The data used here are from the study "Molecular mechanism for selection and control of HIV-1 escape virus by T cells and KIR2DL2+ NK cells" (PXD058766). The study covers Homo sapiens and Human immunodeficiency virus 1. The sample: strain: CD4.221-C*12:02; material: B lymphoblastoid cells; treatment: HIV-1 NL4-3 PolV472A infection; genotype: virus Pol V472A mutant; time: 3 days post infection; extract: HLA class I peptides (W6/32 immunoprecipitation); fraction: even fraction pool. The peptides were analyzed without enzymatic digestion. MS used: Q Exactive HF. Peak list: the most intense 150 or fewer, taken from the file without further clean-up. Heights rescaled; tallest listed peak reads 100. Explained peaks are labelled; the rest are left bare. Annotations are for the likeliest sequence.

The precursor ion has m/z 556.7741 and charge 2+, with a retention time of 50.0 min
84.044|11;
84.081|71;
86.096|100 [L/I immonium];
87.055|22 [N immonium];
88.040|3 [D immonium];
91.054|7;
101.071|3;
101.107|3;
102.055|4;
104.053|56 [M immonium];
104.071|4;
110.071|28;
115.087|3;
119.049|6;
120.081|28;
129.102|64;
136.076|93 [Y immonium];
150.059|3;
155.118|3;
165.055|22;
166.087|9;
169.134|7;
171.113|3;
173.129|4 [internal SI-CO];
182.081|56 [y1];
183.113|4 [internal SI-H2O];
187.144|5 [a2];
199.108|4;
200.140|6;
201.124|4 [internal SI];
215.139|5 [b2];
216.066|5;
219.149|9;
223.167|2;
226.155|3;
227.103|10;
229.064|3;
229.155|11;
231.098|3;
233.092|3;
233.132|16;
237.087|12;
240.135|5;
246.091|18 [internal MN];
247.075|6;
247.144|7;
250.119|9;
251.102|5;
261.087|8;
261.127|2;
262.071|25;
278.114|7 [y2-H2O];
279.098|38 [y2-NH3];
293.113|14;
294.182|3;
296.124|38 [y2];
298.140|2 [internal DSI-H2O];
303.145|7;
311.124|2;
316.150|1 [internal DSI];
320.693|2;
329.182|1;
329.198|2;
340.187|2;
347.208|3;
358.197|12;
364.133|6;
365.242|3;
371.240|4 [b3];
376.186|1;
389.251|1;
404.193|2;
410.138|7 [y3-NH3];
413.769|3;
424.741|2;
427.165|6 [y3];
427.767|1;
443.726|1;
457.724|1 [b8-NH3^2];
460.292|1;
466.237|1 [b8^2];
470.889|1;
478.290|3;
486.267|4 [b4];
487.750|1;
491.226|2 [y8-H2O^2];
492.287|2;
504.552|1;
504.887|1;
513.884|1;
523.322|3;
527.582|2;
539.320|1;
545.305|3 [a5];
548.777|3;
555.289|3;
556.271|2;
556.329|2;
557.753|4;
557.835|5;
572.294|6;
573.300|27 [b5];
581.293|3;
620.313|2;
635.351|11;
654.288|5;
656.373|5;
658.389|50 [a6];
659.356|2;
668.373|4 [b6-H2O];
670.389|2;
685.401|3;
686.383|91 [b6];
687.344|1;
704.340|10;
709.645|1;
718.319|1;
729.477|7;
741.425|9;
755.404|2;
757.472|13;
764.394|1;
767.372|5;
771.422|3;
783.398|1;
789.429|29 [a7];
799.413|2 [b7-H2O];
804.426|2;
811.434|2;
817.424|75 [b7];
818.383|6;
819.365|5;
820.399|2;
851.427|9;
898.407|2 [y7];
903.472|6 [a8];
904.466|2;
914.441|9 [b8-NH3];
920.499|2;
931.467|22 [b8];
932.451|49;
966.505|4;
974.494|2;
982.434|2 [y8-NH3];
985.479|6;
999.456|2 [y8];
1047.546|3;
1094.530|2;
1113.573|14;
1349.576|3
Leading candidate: ITRDSIMNY - 99%
Calculated mass: 1111.5332 Da | Precursor mass error: +0.4 ppm | Bonds covered: 8 of 8 | Precursor neutral mass: 1111.534 Da | Residues the ladder does not order: none
Likely also present: KAFLYSTHF (2+), giving 166.087 y1, 200.140 b2, 303.145 y2, 347.208 b3, 404.193 y3, 460.292 b4, 654.288 y5, 767.372 y6, 811.434 b7, 985.479 y8